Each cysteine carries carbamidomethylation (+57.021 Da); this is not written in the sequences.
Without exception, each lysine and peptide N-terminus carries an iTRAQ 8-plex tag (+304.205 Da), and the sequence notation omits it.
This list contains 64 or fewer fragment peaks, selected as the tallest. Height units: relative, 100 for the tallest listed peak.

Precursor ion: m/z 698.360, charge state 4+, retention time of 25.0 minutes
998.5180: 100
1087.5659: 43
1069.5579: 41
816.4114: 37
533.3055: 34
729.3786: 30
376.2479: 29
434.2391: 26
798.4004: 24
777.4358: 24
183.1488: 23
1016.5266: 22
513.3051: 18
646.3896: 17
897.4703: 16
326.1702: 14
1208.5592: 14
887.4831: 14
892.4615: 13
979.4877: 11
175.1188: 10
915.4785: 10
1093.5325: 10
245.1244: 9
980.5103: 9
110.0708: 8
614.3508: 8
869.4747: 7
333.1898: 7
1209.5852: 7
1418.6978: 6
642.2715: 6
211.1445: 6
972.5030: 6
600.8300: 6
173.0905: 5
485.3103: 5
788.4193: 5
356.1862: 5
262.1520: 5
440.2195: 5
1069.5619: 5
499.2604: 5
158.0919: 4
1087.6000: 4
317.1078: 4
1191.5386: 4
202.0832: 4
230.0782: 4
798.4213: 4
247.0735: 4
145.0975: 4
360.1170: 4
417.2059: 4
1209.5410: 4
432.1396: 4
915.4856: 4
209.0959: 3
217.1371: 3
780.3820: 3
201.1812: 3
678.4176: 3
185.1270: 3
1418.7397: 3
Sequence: AHTDSVTAIATPIDNSDMIVTASR, confident
PTMs: only the fixed ones | Chemical formula: C110[13C]7H196N33[15N]O42S | Explained intensity: 87% | Precursor neutral mass: 2789.411 Da
Peak annotations: [(110.0708, "imm. H"), (145.0975, "int. TA-CO"), (158.0919, "y1-NH3"), (173.0905, "int. TA"), (175.1188, "y1"), (183.1488, "int. PI-CO"), (185.1270, "int. AI"), (202.0832, "int. NS"), (211.1445, "int. PI"), (230.0782, "int. DN"), (245.1244, "y2-NH3"), (247.0735, "int. DM"), (262.1520, "y2"), (317.1078, "int. DNS"), (326.1702, "int. PID"), (333.1898, "y3"), (356.1862, "b4-H2O 2+"), (376.2479, "b1"), (417.2059, "y4-NH3"), (432.1396, "int. DNSD"), (434.2391, "y4"), (485.3103, "a2"), (513.3051, "b2"), (533.3055, "y5"), (600.8300, "b9 2+"), (614.3508, "b3"), (642.2715, "int. PIDNSD"), (646.3896, "y6"), (729.3786, "b4"), (777.4358, "y7"), (788.4193, "a5"), (798.4004, "b5-H2O"), (816.4114, "b5"), (892.4615, "y8"), (897.4703, "b6-H2O"), (915.4856, "b6"), (979.4877, "y9"), (998.5180, "b7-H2O"), (1016.5266, "b7"), (1069.5579, "b8-H2O"), (1087.5659, "b8"), (1093.5325, "y10"), (1191.5386, "y11-NH3"), (1208.5592, "y11"), (1418.6978, "y13")]

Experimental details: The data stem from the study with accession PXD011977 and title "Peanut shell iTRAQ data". Species: Arachis hypogaea. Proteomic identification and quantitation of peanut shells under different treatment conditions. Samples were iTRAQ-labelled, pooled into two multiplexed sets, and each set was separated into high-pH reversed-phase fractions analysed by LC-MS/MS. The sample: run type: fraction series; material: shell; extract: high-pH reversed-phase peptide fraction; itraq channels: mixed treatment conditions. The proteins had been digested by trypsin. Mass spectrometer: TripleTOF 5600.